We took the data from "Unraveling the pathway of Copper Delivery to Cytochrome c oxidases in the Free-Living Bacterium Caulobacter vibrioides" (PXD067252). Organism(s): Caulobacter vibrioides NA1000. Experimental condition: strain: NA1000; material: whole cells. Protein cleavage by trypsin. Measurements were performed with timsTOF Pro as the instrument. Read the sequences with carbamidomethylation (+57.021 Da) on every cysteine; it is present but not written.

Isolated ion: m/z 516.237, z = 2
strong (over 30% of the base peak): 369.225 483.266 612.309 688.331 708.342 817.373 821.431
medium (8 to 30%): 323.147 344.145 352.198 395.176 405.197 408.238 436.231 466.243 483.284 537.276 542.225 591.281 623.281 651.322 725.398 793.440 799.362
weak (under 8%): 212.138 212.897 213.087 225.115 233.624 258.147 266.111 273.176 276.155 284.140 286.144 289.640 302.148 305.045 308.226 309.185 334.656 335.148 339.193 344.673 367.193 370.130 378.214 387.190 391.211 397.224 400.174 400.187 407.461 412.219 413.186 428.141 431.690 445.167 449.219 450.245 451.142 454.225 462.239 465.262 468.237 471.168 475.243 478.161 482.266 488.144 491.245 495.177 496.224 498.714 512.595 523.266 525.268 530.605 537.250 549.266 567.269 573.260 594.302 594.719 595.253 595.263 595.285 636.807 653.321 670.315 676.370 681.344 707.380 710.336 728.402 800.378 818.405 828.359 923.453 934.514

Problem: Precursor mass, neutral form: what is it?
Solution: Taking the proton mass 1.00728 off the m/z and then multiplying by 2 gives 1030.459 Da.

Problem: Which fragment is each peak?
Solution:
276.155,y2 +EK
405.197,y3 +E
591.281,y4 +W
688.331,y5 +P
344.673,y5++
817.373,y6 +E
344.145,b3 +DVE
258.147,y2-H2O
387.190,y3-H2O
573.260,y4-H2O
670.315,y5-H2O
799.362,y6-H2O
400.187,y6-H2O++
542.225,int(EPWE)

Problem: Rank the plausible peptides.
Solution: DVEPWEEK
ID confidence: very strong, 99%
Probable second peptide in the scan: GGAHITGGGLIENPPR (3+, m/z 515.94): b4 323.147, y3 369.225, b5 436.231, y4 483.266, b6 537.276, b7 594.302, y5 612.309, b8 651.322, b9 708.342, y6 725.398, b10 821.431, b11 934.514